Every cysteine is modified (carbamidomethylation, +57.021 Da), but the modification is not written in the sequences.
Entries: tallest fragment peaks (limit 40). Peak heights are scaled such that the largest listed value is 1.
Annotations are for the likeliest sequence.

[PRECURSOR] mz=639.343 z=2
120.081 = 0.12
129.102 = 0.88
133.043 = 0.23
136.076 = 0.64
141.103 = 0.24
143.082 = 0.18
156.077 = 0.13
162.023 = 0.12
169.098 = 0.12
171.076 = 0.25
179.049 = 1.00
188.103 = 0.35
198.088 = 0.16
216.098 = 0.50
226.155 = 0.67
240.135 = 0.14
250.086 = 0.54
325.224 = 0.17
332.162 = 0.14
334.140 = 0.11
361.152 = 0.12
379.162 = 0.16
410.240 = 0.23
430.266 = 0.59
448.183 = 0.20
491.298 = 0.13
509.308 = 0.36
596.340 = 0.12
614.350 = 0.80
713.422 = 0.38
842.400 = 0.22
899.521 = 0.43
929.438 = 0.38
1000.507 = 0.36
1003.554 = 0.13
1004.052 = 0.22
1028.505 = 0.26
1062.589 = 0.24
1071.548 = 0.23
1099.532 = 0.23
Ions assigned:
- 430.266: y4+
- 614.350: y6+ +PS
- 713.422: y7+ +V
- 899.521: y9+ +SV
- 1062.589: y10+ +Y
- 216.098: b2+ +NT
- 379.162: b3+ +Y
- 596.340: y6-H2O+
- 198.088: b2-H2O+
- 361.152: b3-H2O+
- 448.183: b4-H2O+
- 188.103: a2+
- 325.224: int(PKV)
- 410.240: int(PSPK)
- 509.308: int(PSPKV)
- 136.076: imm. Y
Putative peptide: NTYSVVPSPKVS (prob. 90%)
Chemical formula: C57H92N14O19
Theoretical neutral mass: 1276.6663 Da
Intensity explained: 44%
Backbone bonds with an ion: 5 of 11
Order not fixed by the main ion series: N1-T2, S4-V5, P7-S8, P9-S12

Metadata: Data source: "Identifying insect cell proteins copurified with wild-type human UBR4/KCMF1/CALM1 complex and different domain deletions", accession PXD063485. This one is from Trichoplusia ni. Sample conditions: strain: High Five cells; material: purified recombinant human UBR4/KCMF1/CALM1 complex with copurified insect proteins; extract: HisTrap affinity and size-exclusion purification. Proteins were digested with Asp-N. The measurements used Orbitrap Exploris 480 as the mass spectrometer and HCD for fragmentation.